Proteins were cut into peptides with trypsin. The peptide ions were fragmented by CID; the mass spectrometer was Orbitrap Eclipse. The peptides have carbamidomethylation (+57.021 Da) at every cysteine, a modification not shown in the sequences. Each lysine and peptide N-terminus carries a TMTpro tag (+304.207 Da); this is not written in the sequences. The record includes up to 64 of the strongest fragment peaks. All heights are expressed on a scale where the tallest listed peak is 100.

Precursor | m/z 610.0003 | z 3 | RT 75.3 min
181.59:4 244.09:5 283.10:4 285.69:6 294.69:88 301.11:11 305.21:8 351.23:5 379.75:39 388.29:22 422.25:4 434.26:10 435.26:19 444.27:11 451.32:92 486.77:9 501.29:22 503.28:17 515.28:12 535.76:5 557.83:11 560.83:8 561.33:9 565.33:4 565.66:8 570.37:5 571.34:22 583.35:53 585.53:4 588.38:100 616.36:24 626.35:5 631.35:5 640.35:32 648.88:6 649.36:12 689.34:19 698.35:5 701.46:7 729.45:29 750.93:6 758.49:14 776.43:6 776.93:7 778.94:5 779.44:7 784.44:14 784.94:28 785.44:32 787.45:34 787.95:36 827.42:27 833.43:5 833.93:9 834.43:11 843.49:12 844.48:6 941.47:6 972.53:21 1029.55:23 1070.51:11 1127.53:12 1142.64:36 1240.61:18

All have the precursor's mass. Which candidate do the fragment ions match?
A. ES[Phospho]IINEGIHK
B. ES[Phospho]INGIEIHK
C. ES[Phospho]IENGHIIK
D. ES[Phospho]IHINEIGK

A, sequence ES[Phospho]IINEGIHK. Count of matched b and y ions: 17 for A, 10 for B, 4 for C and 4 for D.

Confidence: very strong, 99%
Marked peaks:
244.09: internal-NE
283.10: internal-NEG-H2O
294.69: y2 2+
301.11: internal-NEG
305.21: whole tag
351.23: y3 2+
379.75: y4 2+
434.26: b1
435.26: y5-H2O 2+
444.27: y5 2+
451.32: y1
501.29: y6 2+
503.28: b2-H3PO4
557.83: y7 2+
570.37: y2-H2O
588.38: y2
616.36: b3-H3PO4
640.35: b9-H3PO4 2+
648.88: y9-H3PO4 2+
689.34: b9 2+
701.46: y3
729.45: b4-H3PO4
758.49: y4
827.42: b4
843.49: b5-H3PO4
941.47: b5
972.53: b6-H3PO4
1029.55: b7-H3PO4
1070.51: b6
1127.53: b7
1142.64: b8-H3PO4
1240.61: b8